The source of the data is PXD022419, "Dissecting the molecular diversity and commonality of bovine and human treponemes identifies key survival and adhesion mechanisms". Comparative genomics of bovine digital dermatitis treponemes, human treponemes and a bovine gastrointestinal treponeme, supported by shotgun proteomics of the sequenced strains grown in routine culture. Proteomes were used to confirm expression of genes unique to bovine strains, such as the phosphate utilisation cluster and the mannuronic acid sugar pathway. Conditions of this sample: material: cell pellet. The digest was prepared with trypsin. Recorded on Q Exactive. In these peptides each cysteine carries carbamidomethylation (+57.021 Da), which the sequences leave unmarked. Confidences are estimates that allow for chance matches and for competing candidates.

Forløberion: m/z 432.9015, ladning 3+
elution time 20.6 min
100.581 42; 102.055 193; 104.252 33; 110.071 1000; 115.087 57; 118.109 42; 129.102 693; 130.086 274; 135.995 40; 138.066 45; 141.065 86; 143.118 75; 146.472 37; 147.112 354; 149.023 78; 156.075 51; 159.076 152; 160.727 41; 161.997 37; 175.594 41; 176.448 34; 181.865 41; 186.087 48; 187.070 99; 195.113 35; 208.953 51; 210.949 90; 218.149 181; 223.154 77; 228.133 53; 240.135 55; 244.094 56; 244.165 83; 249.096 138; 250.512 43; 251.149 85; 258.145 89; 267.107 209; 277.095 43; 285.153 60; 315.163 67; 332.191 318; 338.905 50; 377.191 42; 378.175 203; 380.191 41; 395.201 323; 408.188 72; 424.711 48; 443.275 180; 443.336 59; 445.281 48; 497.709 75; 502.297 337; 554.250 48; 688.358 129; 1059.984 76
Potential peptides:
1) KEHLTGEGLNAK 99%
Chemical formula: C55H93N17O19
Calculated monoisotopic mass: 1295.6834 Da
Matched intensity: 77%
Protein: Thioredoxin (HMPREF9195_02120, A0AA87TEA1)
Position in protein: 84-95
Measured neutral mass: 1295.683 Da
Ions assigned:
mz,ion
110.071,imm H
129.102,y1-18
147.112,y1
502.297,y5
395.201,b3
332.191,y3
130.086,y1-17
267.107,EH internal
378.175,b3-17
102.055,imm E
218.149,y2
159.076,TG internal
249.096,EH-18 internal
688.358,y7
187.070,GE internal
258.145,b2
141.065,TG-18 internal
251.149,HL internal
223.154,HL-28 internal
315.163,y3-17
285.153,GLN internal
244.094,GEG internal
240.135,b2-18
228.133,LN internal
186.087,NA internal
445.281,y4
377.191,b3-18
380.191,EHL internal